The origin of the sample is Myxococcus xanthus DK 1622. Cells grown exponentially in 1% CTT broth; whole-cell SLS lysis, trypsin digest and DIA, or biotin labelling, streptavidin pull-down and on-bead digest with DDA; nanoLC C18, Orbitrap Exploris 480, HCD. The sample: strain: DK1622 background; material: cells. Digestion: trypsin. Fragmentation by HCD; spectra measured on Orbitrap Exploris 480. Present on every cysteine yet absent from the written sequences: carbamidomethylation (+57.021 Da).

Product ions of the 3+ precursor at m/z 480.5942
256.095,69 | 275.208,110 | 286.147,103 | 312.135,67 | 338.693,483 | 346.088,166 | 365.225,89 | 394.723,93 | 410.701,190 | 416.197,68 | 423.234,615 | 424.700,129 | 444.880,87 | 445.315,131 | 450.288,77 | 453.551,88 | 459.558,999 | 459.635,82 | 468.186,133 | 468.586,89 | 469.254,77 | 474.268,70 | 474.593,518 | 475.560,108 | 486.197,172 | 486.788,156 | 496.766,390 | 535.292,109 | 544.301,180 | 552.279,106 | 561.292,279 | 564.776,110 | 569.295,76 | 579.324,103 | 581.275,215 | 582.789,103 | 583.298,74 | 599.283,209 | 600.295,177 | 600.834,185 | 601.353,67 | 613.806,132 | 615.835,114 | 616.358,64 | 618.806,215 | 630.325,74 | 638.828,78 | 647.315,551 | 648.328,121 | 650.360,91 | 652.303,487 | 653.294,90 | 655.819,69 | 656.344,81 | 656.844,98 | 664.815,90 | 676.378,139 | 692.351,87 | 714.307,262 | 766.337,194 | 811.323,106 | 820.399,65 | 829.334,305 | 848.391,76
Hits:
1. [Gln->pyro-Glu]-QQLDKDHFGIKK (prob. 99%)
Modified residues: cyclisation to pyroglutamate on the N-terminus
Elemental formula: C65H102N18O19
Calculated mass: 1438.7569 Da
Precursor mass error: +2.7 ppm
Cleavages seen: 6 of 11
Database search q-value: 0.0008
Measured neutral mass: 1438.761 Da
Order taken from the database: Q1-L3, K5-D6, G9-I10
Identified fragments: 275.208 (y2) | 365.225 (y6 2+) | 424.700 (b7 2+) | 445.315 (y4) | 474.593 (p-H2O 3+) | 486.788 (y8 2+) | 535.292 (y9-H2O 2+) | 544.301 (y9 2+) | 638.828 (b11-NH3 2+) | 820.399 (a7) | 848.391 (b7)